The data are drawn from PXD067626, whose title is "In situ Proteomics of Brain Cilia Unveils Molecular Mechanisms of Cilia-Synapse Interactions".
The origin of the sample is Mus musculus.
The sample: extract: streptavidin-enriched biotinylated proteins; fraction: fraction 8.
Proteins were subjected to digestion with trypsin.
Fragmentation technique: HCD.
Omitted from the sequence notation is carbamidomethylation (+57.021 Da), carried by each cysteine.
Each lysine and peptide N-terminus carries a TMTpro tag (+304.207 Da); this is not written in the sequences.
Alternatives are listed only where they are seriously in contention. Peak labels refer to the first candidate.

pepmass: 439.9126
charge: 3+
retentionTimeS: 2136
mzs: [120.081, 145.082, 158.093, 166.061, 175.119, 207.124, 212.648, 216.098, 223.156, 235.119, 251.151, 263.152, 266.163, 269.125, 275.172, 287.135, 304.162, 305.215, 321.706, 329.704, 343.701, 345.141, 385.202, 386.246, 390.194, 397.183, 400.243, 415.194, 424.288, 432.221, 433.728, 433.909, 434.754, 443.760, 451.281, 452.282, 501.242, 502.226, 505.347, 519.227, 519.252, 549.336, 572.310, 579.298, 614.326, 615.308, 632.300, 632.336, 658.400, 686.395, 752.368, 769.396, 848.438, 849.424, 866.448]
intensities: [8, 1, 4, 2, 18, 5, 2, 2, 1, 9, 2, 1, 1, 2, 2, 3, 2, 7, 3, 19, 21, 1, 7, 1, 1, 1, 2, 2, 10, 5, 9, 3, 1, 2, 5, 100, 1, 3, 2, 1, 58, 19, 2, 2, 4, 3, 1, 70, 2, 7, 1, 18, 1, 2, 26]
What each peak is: y1 +R 175.119 | y2 +E 304.162 | y3 +Q 432.221 | y4 +S 519.252 | y5 +L 632.336 | y6 +H 769.396 | y6^2+ 385.202 | y7 +P 866.448 | y7^2+ 433.728 | b1 +F 452.282 | b2 +P 549.336 | b3 +H 686.395 | b3^2+ 343.701 | b4^2+ +L 400.243 | b5^2+ +S 443.760 | b7^2+ +QE 572.310 | y1-17 158.093 | y2-17 287.135 | y3-17 415.194 | y4-18 501.242 | y4-17 502.226 | y5-18 614.326 | y5-17 615.308 | y6-17 752.368 | y7-18 848.438 | y7-17 849.424 | b5-18^2+ 434.754 | a1 424.288 | a3 658.400 | p-18^3+ 433.909 | internal-PH-28 207.124 | internal-SQ 216.098 | internal-HL-28 223.156 | internal-PH 235.119 | internal-HL 251.151 | internal-SQE 345.141 | Imm-F 120.081 | tag ion 305.215
Proposed peptides:
1) FPHLSQER | high
Molecular formula: C53[13C]7H93N15[15N]2O16
Calculated mass: 1316.7162 Da
Mass error: -0.2 ppm
Explained intensity: 90%
Source protein: Large ribosomal subunit protein uL29m (Mrpl47, Q8K2Y7)
Order taken from the database: none